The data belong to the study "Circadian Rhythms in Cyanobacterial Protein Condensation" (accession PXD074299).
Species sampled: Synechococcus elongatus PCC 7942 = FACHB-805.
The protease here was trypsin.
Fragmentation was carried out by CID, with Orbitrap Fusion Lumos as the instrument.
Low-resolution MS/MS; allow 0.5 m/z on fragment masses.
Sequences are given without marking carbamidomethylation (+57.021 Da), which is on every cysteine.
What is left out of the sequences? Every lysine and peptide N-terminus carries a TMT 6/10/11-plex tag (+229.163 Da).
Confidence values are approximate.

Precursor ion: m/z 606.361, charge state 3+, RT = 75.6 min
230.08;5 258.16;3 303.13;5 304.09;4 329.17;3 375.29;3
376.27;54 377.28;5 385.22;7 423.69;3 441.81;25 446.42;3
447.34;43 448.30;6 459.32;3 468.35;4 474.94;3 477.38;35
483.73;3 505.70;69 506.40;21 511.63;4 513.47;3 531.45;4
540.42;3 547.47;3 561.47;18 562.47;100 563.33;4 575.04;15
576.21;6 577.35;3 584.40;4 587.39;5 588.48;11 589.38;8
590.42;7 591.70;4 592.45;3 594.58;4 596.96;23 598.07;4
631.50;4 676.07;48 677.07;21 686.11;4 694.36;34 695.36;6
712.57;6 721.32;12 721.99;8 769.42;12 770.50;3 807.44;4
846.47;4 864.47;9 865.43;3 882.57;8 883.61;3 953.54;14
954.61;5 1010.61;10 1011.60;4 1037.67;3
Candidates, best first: {"VAIAGAGLAGLSCAK": "99%"}
PTMs: only the fixed ones; Matched intensity: 66%; Bond coverage: 10 of 14; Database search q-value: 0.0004; Neutral mass: 1816.061 Da
Fragment matches: [(562.47, "b11++"), (505.70, "b10++"), (376.27, "y1+"), (447.34, "y2+"), (477.38, "b9++"), (694.36, "y4+"), (441.81, "b8++"), (596.96, "b12-H2O++"), (953.54, "b9+"), (769.42, "b7+"), (721.32, "b14++"), (1010.61, "b10+"), (864.47, "y6+"), (882.57, "b8+"), (385.22, "b7++"), (695.36, "y4+ isotope"), (448.30, "y2+ isotope"), (954.61, "b9+ isotope"), (377.28, "y1+ isotope"), (584.40, "b4+"), (807.44, "y5+"), (846.47, "y6-H2O+"), (1011.60, "b10+ isotope"), (770.50, "b7+ isotope"), (865.43, "y6+ isotope"), (329.17, "b1+"), (513.47, "b3+"), (883.61, "b8+ isotope")]